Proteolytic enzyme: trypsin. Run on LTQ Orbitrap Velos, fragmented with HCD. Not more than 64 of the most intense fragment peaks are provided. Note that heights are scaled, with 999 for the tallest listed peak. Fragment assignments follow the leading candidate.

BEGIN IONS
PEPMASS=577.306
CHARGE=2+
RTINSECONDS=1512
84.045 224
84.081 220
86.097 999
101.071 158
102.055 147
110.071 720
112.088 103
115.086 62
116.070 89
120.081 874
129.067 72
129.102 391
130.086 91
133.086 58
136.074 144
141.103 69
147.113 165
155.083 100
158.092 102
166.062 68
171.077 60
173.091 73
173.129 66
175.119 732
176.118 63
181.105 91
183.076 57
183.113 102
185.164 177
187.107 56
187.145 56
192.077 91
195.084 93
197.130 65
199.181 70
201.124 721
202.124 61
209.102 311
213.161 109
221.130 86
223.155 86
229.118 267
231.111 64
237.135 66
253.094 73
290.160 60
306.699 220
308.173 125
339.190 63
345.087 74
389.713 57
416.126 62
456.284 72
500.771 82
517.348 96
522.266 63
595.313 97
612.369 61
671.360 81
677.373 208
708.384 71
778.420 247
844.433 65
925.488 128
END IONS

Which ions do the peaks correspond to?
175.119 (y1 +R); 517.348 (y4 +TIK); 677.373 (y5 +C[Carbamidomethyl]); 339.190 (y5^2+); 778.420 (y6 +T); 389.713 (y6^2+); 925.488 (y7 +F); 229.118 (b2 +DL); 158.092 (y1-17); 201.124 (a2); 84.081 (immonium K-17); 86.097 (immonium L/I); 120.081 (immonium F)

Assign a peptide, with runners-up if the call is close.
DLFTC[Carbamidomethyl]TIKR (prob. 99%)

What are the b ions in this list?
b2.

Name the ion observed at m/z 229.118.
Assignment for m/z 229.118: b2, i.e. the first 2 residues (DL), charge 1+.

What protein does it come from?
Cullin-associated NEDD8-dissociated protein 1 (Cand1, Q6ZQ38), residues 567 to 575.